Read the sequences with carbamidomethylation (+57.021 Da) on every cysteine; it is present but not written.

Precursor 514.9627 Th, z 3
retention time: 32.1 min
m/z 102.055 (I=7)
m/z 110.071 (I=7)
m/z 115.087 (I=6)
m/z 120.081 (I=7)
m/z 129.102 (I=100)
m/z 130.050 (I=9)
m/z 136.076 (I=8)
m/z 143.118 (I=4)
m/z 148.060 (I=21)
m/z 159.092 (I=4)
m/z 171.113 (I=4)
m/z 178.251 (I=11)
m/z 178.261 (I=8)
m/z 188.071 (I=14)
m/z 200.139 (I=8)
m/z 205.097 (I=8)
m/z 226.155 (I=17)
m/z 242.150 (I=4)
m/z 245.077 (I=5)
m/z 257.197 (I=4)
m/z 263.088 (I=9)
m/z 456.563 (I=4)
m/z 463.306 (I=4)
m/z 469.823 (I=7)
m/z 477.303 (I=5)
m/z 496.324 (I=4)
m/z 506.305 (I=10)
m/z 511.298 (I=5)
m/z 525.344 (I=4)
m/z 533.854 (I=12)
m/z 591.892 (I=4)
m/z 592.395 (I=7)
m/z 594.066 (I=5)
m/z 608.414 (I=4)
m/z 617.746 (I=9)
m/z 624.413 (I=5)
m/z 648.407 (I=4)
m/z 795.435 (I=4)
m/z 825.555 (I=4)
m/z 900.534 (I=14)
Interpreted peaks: 148.060 y1; 263.088 y2; 257.197 b2; 129.102 b2(2+); 825.555 b7; 469.823 b8(2+); 533.854 b9(2+); 130.050 y1-H2O; 245.077 y2-H2O; 525.344 b9-NH3(2+); 242.150 int. LQ; 102.055 E immonium
Putative peptide: KKLKDVLLQVDDE - 99%
Modifications: none; Calculated monoisotopic mass: 1541.8665 Da; Mass error: -0.1 ppm; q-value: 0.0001; Protein: Myosin-9 (MYH9, P35579); Position in protein: 1842-1854; Residues the ladder does not order: L3-L7, V10-D11

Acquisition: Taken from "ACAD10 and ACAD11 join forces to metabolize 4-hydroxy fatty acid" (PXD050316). Sample from Homo sapiens. The study examines how ACAD10 and ACAD11 metabolize 4-hydroxy fatty acids and how ACAD10 is internally cleaved during maturation. This dataset contains proteomic analysis of HA-tagged ACAD10 pulled down from HepG2 cells, used to map the internal cleavage site of ACAD10 by searching with trypsin or GluC (semi-specific) digestion settings. Recorded for this sample: material: cell lysate affinity pull-down; extract: anti-HA pull-down. Enzyme used for proteolysis: Glu-C. The instrument was Orbitrap Fusion Lumos, and the fragmentation method was HCD.